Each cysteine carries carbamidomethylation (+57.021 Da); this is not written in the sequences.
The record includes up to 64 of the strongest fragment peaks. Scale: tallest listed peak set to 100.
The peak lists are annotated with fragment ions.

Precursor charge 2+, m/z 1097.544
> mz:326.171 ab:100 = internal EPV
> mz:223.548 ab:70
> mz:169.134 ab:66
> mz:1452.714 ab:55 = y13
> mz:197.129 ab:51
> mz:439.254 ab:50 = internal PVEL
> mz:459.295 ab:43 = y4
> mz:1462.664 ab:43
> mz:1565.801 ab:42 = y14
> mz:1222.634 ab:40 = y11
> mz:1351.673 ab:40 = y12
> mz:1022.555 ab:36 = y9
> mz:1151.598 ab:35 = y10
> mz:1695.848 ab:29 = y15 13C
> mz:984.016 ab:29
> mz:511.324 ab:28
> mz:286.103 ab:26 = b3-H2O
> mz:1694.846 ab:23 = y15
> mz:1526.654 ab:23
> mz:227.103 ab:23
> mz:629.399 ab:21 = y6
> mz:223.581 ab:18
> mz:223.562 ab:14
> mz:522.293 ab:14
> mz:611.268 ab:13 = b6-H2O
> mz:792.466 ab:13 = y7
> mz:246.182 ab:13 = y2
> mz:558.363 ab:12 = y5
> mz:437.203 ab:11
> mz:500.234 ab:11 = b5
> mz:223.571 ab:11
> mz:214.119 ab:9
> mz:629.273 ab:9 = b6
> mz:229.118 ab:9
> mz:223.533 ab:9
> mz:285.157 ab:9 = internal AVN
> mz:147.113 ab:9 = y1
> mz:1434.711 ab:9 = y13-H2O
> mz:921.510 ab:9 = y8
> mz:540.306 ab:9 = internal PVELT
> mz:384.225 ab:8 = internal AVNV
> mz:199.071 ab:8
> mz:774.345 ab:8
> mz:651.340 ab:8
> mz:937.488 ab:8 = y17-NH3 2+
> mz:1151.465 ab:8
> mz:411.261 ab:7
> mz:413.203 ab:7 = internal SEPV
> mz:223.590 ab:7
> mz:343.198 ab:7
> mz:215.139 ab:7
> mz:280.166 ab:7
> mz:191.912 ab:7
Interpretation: SSEPVELTEAETEYAVNVVK, near certain, 99%
PTMs: none
Calculated mass: 2193.0689 Da
Cleavages seen: 14 of 19
Protein: Coatomer subunit gamma (KK1_012349, A0A151TG92)
Position in protein: 655-674
Organism: Cajanus cajan
Order not shown by the fragments: S1-V5, N17-V18

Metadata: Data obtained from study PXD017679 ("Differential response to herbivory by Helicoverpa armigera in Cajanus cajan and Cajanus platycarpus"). Derived from Cajanus cajan. Sample details: material: leaf. Proteolytic enzyme: trypsin. MS used: Q Exactive HF.